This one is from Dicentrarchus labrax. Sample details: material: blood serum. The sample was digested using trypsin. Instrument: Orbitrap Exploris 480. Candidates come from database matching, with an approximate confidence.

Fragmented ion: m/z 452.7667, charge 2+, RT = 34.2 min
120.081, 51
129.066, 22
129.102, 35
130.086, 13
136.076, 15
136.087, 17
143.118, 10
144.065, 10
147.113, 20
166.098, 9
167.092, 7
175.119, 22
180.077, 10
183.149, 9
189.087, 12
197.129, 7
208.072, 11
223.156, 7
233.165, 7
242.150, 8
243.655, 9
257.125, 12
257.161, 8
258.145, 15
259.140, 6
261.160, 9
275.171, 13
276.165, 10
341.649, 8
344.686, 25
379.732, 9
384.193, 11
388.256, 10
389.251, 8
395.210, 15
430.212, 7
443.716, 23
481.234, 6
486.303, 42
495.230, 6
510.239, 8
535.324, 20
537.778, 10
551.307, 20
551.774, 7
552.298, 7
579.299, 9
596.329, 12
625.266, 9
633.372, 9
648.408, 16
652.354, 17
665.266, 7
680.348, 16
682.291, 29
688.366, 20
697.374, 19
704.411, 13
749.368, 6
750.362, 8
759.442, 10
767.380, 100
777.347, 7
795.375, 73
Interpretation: GAQIFIQK
Match confidence: secure
Alternative assignments: none
Mods: none
Chemical formula: C42H69N11O11
Monoisotopic mass: 903.5178 Da
Precursor error: +1.2 ppm
Cleavages seen: 6 of 7
Neutral mass: 903.519 Da
Residues whose order the peaks leave open: G1-A2
Explained peaks: F immonium (120.081), y1-H2O (129.102), b2 (129.066), y4 (535.324), y1 (147.113), y5 (648.408), y2-NH3 (258.145), y2 (275.171), y1-NH3 (130.086), b3 (257.125), y3 (388.256), y6-NH3 (759.442), y2-H2O (257.161)